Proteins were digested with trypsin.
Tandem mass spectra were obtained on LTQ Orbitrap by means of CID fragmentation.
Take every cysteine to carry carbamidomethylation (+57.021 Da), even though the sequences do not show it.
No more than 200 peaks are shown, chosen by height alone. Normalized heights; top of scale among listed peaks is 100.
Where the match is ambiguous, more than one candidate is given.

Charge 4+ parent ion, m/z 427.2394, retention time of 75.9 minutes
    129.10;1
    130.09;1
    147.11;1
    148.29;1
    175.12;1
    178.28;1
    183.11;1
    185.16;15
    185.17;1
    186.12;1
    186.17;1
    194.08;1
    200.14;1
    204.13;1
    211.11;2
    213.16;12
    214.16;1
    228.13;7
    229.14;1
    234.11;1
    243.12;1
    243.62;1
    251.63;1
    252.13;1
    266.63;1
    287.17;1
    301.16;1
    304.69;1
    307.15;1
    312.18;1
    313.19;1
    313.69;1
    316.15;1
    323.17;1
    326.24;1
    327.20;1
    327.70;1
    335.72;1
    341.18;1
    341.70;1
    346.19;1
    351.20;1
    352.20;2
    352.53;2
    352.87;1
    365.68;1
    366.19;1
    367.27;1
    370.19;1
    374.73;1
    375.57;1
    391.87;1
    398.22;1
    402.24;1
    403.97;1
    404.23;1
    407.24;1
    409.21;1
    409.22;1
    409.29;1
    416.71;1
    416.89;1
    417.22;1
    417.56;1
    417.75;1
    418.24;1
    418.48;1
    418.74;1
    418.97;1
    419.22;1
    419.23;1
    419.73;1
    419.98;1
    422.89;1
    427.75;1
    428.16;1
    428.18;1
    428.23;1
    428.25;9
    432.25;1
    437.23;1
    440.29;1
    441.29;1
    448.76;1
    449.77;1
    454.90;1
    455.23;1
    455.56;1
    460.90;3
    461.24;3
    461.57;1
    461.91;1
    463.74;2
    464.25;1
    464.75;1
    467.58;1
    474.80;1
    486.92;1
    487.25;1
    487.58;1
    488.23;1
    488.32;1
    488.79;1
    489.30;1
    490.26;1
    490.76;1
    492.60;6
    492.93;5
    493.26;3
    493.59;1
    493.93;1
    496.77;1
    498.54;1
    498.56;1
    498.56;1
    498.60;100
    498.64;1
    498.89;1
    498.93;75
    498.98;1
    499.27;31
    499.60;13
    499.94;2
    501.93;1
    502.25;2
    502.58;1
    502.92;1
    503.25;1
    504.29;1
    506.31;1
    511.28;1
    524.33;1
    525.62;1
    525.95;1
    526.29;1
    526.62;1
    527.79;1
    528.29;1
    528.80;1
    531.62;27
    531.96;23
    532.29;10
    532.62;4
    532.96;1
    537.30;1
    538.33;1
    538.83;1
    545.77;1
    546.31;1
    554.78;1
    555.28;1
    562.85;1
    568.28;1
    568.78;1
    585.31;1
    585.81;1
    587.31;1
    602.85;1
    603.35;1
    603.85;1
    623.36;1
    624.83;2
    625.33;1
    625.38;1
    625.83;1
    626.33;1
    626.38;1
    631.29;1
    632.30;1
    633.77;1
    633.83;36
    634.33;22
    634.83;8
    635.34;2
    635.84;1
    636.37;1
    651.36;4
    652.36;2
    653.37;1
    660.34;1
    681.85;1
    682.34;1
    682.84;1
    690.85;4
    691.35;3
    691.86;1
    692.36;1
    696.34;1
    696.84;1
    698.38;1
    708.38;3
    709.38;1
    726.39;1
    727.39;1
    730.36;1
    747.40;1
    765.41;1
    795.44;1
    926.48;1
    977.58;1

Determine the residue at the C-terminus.
The residue is arginine (R).

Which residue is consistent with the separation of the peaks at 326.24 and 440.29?
The two peaks differ by 114.05; this matches asparagine (N), residue mass 114.04.

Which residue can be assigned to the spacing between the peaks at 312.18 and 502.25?
The observed gap, 190.07, agrees with the residue mass of tryptophan (W) with oxidation to kynurenine, 190.07.

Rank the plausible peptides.
IVLNPDKPVVEW(+3.99)HR
Certainty: 0.90
Lower-ranked matches: none in contention

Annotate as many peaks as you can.
498.60 [y12+++] | 498.93 [y12+++ iso1] | 633.83 [y10++] | 499.27 [y12+++ iso2] | 531.62 [y13+++] | 531.96 [y13+++ iso1] | 634.33 [y10++ iso1] | 185.16 [a2] | 499.60 [y12+++ iso3] | 213.16 [b2] | 532.29 [y13+++ iso2] | 634.83 [y10++ iso2] | 228.13 [int LN] | 532.62 [y13+++ iso3] | 690.85 [y11++] | 460.90 [y11+++] | 691.35 [y11++ iso1] | 461.24 [y11+++ iso1] | 624.83 [y10-H2O++] | 352.20 [y8+++] | 635.34 [y10++ iso3] | 463.74 [y7++] | 352.53 [y8+++ iso1] | 502.25 [y3] | 625.33 [y10-H2O++ iso1] | 312.18 [y2] | 631.29 [y4] | 186.17 [a2 iso1] | 440.29 [b4] | 527.79 [y8++] | 214.16 [b2 iso1] | 602.85 [b11++] | 464.25 [y7++ iso1] | 251.63 [y3++] | 243.12 [y3-NH3++] | 316.15 [y4++] | 229.14 [int LN iso1] | 365.68 [y5++] | 503.25 [y3 iso1] | 528.29 [y8++ iso1] | 488.79 [b9++] | 625.83 [y10-H2O++ iso2] | 461.57 [y11+++ iso2] | 200.14 [int LN-CO] | 691.86 [y11++ iso2] | 326.24 [b3] | 455.23 [y7-NH3++] | 585.31 [y9++] | 603.35 [b11++ iso1] | 327.20 [int VLN] | 682.34 [y11-NH3++] | 636.37 [int PDKPVV] | 422.89 [y10+++] | 307.15 [y4-H2O++] | 341.18 [int PDK] | 681.85 [y11-H2O++] | 537.30 [int PDKPV] | 464.75 [y7++ iso2] | 175.12 [y1] | 632.30 [y4 iso1] | 538.33 [b10++] | 730.36 [y5] | 461.91 [y11+++ iso3] | 352.87 [y8+++ iso2] | 252.13 [y3++ iso1] | 441.29 [b4 iso1] | 243.62 [y3-NH3++ iso1] | 511.28 [b13+++] | 926.48 [y7] | 366.19 [y5++ iso1] | 626.33 [y10-H2O++ iso3] | 747.40 [y12++] | 538.83 [b10++ iso1] | 489.30 [b9++ iso1] | 682.84 [y11-NH3++ iso1] | 692.36 [y11++ iso3] | 603.85 [b11++ iso2] | 585.81 [y9++ iso1] | 528.80 [y8++ iso2]

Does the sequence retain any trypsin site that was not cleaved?
None present.

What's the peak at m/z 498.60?
The ion observed at m/z 498.60 is y12+++. It represents the last 12 residues (LNPDKPVVEWHR), charge 3+.

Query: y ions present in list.
y1, y2, y3, y4, y5, y7, y8, y9, y10, y11, y12 and y13.

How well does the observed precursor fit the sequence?
The deviation from the calculated m/z of 427.2401 is -1.5 ppm.